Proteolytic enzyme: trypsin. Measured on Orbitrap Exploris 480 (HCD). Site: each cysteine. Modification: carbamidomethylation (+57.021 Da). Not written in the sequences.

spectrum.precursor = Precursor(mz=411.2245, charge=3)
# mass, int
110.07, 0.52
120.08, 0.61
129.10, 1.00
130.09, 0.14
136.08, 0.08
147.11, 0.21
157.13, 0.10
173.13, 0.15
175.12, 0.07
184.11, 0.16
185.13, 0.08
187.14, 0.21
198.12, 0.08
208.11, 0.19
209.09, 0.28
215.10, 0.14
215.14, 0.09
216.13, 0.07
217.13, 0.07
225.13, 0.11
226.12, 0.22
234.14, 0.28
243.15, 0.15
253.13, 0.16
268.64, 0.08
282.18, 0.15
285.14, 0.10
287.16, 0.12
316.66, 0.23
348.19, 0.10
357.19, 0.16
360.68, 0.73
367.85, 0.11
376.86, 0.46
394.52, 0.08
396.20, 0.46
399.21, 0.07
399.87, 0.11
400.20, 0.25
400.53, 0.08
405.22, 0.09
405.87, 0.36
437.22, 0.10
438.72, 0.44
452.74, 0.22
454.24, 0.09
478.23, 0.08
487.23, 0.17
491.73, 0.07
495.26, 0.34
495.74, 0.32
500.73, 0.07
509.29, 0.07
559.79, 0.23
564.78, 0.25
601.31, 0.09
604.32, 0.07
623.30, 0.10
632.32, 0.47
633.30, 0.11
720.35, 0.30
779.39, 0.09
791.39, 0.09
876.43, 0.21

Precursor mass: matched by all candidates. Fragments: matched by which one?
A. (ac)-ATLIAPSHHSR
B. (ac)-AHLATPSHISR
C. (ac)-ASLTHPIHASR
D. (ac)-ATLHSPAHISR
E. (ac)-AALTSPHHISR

Answer: A ((ac)-ATLIAPSHHSR).

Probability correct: 0.99
Annotated peaks: immonium H = 110.07, y1 = 175.12, b2 = 215.10, y4++ = 268.64, int IAP = 282.18, y6++ = 360.68, y7++ = 396.20, y3 = 399.21, parent-H2O+++ = 405.22, y8++ = 452.74, y9++ = 509.29, y5 = 623.30, y6 = 720.35, y7 = 791.39
Likely co-fragmented peptide: NKNPFHFNSK/3 at m/z 411.54, with y1 = 147.11, y2 = 234.14, b2 = 243.15, y3 = 348.19, b3 = 357.19, b4 = 454.24, y4 = 495.26, b5 = 601.31, y5 = 632.32, y6 = 779.39, y7 = 876.43